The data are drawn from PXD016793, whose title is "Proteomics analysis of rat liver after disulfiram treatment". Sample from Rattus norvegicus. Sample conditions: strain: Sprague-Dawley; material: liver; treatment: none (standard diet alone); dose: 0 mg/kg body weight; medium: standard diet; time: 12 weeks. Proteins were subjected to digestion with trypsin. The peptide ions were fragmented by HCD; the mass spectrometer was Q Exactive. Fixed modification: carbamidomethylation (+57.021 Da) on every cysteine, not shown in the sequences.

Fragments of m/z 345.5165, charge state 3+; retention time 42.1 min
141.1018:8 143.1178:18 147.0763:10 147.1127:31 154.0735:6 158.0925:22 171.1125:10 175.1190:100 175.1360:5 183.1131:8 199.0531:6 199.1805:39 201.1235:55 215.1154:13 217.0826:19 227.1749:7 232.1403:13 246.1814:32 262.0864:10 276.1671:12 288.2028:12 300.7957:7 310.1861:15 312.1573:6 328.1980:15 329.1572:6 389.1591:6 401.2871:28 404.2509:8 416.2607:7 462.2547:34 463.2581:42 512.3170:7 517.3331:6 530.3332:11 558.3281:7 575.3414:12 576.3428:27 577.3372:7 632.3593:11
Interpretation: DLSSDIKEK
Match probability: 98%
Molecular formula: C43H75N11O18
Theoretical neutral mass: 1033.5292 Da
Precursor error: -1.4 ppm
Matched intensity: 16%
Bond coverage: 4 of 8
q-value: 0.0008
Order not fixed by the main ion series: D1-S4, K7-E8
Interpreted peaks: 201.1235 [a2] | 147.1127 [y1] | 632.3593 [y5] | 404.2509 [y3] | 517.3331 [y4]